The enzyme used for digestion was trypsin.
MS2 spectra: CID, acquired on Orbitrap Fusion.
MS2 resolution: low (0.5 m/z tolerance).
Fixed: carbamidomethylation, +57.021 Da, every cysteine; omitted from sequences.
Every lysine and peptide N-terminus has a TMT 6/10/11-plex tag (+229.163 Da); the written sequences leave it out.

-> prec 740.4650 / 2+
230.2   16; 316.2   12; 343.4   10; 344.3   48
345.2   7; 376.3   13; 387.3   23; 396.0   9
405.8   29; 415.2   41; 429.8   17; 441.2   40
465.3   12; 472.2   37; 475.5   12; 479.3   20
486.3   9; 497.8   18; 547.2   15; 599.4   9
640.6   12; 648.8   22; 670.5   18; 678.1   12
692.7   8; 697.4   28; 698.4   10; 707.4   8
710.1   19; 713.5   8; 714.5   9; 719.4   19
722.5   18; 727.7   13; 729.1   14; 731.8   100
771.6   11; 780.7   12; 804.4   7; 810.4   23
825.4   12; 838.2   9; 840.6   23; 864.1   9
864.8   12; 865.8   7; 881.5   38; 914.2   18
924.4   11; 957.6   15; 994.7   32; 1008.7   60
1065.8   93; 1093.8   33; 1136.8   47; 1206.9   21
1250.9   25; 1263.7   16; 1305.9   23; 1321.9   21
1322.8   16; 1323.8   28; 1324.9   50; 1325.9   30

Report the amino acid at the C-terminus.
Residue: arginine (R).

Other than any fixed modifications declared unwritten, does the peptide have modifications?
No, none to report.

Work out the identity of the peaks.
486.3 -> y4 | 599.4 -> y5 +I | 670.5 -> y6 +A | 840.6 -> y8 +GL | 1008.7 -> y10 +PA | 1065.8 -> y11 +G | 1136.8 -> y12 +A | 344.3 -> b1 +N | 415.2 -> b2 +A | 472.2 -> b3 +G | 640.6 -> b5 +PA | 697.4 -> b6 +G | 810.4 -> b7 +L | 881.5 -> b8 +A | 994.7 -> b9 +I | 1093.8 -> b10 +V | 1206.9 -> b11 +I | 1305.9 -> b12 +V | 316.2 -> a1 | 387.3 -> y3 or a2 | 731.8 -> prec-H2O^2 | 698.4 -> b6 isotope

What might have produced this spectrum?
{"NAGPAGLAIVIVR": "very strong, 99%"}